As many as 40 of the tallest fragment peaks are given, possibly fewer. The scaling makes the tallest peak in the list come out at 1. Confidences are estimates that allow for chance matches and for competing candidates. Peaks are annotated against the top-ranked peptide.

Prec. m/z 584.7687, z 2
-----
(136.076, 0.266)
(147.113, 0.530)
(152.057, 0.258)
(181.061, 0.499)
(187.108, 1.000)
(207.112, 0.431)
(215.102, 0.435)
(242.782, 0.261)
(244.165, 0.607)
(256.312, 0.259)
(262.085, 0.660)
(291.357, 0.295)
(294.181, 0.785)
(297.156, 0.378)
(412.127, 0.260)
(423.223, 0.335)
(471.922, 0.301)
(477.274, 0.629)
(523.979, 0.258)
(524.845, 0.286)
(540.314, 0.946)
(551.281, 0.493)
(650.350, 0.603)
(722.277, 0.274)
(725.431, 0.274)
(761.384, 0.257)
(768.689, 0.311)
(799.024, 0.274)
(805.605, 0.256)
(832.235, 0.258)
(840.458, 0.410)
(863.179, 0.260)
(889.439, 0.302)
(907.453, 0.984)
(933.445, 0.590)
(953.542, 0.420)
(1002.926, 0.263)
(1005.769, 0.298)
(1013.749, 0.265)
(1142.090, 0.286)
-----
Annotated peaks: y1 +K at 147.113, y2 +F at 294.181, y3 +E at 423.223, y4 +Q at 551.281, y5 +V at 650.350, y7 +EQ at 907.453, b2 +NM(ox) at 262.085, y6-NH3 at 761.384, y7-H2O at 889.439
Best match: NM(ox)EQVQEFK (very strong)
Error: -0.2 ppm; Share of listed intensity explained: 30%; Cleavages seen: 6 of 8; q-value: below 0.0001; Measured neutral mass: 1167.523 Da; Stretches of unproven order: N1-M2, E3-Q4

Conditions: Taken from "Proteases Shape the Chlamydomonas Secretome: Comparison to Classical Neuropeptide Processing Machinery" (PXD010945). The sample was obtained from Chlamydomonas reinhardtii. Soluble secretome of mating Chlamydomonas reinhardtii gametes (plus and minus mixed) was analysed to find proteases and cleaved extracellular matrix proteins such as pherophorins. Proteins were fractionated by SDS-PAGE gel slices and identified by LC-MS/MS. Runs are replicate secretome preparations without a comparison between conditions. Sample conditions: material: soluble secretome of mating gametes; extract: SDS-PAGE gel slice, tryptic digest. Peptides were produced with trypsin as the protease. Recorded on Orbitrap Fusion.